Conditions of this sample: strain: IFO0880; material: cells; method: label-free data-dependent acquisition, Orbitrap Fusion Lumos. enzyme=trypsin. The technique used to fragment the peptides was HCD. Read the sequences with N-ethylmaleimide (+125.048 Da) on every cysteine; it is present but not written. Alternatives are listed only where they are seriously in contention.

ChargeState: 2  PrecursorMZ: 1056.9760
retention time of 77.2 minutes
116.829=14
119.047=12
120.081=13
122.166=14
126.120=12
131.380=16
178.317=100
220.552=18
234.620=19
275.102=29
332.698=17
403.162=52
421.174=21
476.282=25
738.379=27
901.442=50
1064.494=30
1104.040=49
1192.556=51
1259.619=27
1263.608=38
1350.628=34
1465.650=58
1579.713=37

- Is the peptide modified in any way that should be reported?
  No modifications to list.

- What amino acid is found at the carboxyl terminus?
  It is arginine (R).

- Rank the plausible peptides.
  EYQLNDSAQYYFDSITR
Chance of being right: 99%
Could also be: none found

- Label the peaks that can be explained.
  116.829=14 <unknown>
119.047=12 <unknown>
120.081=13 <immonium F>
122.166=14 <unknown>
126.120=12 <unknown>
131.380=16 <unknown>
178.317=100 <unknown>
220.552=18 <unknown>
234.620=19 <unknown>
275.102=29 <b2-18>
332.698=17 <unknown>
403.162=52 <b3-18>
421.174=21 <b3>
476.282=25 <y4>
738.379=27 <y6>
901.442=50 <y7>
1064.494=30 <y8>
1104.040=49 <unknown>
1192.556=51 <y9>
1259.619=27 <unknown>
1263.608=38 <y10>
1350.628=34 <y11>
1465.650=58 <y12>
1579.713=37 <y13>

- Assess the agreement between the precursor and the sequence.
  The mass error is -2.9 ppm, as the calculated m/z is 1056.9791.

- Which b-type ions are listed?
  b3.

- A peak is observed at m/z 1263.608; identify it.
  Assignment for m/z 1263.608: y10, i.e. the last 10 residues (AQYYFDSITR), charge 1+.